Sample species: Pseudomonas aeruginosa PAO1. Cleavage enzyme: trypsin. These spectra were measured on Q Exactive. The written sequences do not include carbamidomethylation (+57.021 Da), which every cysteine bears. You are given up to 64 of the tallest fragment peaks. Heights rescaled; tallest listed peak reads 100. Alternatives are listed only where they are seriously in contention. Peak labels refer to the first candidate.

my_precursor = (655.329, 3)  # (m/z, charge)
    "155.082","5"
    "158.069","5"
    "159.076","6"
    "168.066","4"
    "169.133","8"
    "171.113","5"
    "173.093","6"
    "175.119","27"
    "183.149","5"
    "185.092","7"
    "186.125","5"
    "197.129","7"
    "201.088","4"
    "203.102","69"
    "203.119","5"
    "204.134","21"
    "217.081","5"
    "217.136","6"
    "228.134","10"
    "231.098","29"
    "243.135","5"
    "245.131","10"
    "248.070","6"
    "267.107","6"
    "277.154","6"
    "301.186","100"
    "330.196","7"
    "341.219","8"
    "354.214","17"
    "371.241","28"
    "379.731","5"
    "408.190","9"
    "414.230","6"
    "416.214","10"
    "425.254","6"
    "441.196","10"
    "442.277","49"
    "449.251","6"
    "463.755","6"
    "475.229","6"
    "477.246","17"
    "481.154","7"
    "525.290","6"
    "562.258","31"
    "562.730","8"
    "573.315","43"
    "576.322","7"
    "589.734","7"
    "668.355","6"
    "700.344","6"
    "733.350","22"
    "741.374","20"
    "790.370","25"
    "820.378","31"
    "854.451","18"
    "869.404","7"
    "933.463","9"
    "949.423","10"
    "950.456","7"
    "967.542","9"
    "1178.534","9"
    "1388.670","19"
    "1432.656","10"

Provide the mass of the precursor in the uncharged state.
1962.965 Da. Working: subtract the proton mass 1.00728 from the m/z, then multiply by 3.

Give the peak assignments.
175.119 is y1, 371.241 is y3, 186.125 is y3²⁺, 442.277 is y4, 573.315 is y5, 733.350 is y6, 820.378 is y7, 949.423 is y8, 1178.534 is y11, 1388.670 is y13, 197.129 is b2, 576.322 is b5, 354.214 is y3-NH3, 425.254 is y4-NH3, 463.755 is b9-H2O²⁺, 169.133 is a2, 477.246 is internal PLEH

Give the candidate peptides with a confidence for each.
VPLEHPLGTAESCMAPVR
Reliability: firm

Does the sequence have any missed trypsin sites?
No.

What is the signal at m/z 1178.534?
The peak at m/z 1178.534 is y11: the last 11 residues (GTAESCMAPVR), charge 1+.